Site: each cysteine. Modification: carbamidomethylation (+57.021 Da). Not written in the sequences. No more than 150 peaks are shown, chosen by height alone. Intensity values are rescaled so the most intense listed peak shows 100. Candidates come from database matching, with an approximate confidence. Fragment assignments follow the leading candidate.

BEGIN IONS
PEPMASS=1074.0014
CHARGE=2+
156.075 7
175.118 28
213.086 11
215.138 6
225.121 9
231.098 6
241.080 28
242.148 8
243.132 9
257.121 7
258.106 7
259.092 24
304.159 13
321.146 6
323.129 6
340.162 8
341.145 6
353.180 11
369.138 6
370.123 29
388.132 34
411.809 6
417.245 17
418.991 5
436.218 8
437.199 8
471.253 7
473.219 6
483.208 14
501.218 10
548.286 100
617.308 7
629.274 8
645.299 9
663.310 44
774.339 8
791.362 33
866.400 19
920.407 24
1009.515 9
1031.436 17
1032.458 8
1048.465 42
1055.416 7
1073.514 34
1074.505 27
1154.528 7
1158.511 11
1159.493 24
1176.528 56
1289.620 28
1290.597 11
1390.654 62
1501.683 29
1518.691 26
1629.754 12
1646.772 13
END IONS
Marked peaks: 175.118 (y1); 215.138 (internal TL); 225.121 (internal EL-H2O); 231.098 (a2); 241.080 (b2-H2O); 242.148 (internal LQ); 243.132 (internal EL); 257.121 (internal QQ); 258.106 (internal QE); 259.092 (b2); 304.159 (y2); 370.123 (b3-H2O); 388.132 (b3); 417.245 (y3); 471.253 (internal LQQT); 473.219 (a4); 483.208 (b4-H2O); 501.218 (b4); 548.286 (y4); 629.274 (b5); 645.299 (y10^2); 663.310 (y5); 774.339 (y6-NH3); 791.362 (y6); 920.407 (y7); 1031.436 (y8-NH3); 1048.465 (y8); 1158.511 (y9-H2O); 1159.493 (y9-NH3); 1176.528 (y9); 1289.620 (y10); 1390.654 (y11); 1501.683 (y12-NH3); 1518.691 (y12); 1629.754 (y13-NH3); 1646.772 (y13)
Likeliest peptide: EEELQQTLQQEQN[+0.9840]MLER
ID confidence: 99%
Mods: deamidation on N13 | Formula: C87H143N25O36S | Calculated mass: 2145.9848 Da | Mass error: +1.6 ppm | Intensity explained: 79% | Protein's organism: Rattus norvegicus | Observed mass: 2145.988 Da | Order taken from the database: none

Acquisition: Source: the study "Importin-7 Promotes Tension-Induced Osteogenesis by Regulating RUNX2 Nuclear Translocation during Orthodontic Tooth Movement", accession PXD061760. Biological source: Rattus norvegicus. Sample conditions: material: bone marrow mesenchymal stem cells (lysate); pull-down: IgG control; extract: immunoprecipitate. The digesting enzyme was trypsin. Instrument used: Q Exactive. Peaks come from MaxQuant's processed lists, in which most multiply charged fragments are given as 1+.